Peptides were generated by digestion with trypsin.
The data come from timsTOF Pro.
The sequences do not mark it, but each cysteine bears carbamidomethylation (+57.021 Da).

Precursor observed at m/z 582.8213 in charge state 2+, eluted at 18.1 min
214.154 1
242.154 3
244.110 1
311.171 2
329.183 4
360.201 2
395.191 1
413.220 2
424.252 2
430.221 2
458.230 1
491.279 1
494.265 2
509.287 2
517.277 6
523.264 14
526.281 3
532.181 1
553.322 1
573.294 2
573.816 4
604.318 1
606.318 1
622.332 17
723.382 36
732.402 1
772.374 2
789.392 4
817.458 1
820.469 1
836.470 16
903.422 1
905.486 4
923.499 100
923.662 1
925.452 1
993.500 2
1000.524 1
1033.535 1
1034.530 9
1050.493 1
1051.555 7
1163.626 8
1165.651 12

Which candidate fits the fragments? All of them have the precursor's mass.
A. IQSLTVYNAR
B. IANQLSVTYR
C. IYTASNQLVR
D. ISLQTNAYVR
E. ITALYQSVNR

A, IQSLTVYNAR.

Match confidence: 99%
Annotated peaks: 214.15 a2+, 242.15 b2+, 311.17 b3-H2O+, 329.18 b3+, 360.20 y3+, 424.25 b4-H2O+, 517.28 y9-H2O++, 523.26 y4+, 526.28 y9++, 573.82 parent-H2O++, 622.33 y5+, 723.38 y6+, 836.47 y7+, 905.49 y8-H2O+, 923.50 y8+, 1033.54 y9-H2O+, 1034.53 y9-NH3+, 1051.56 y9+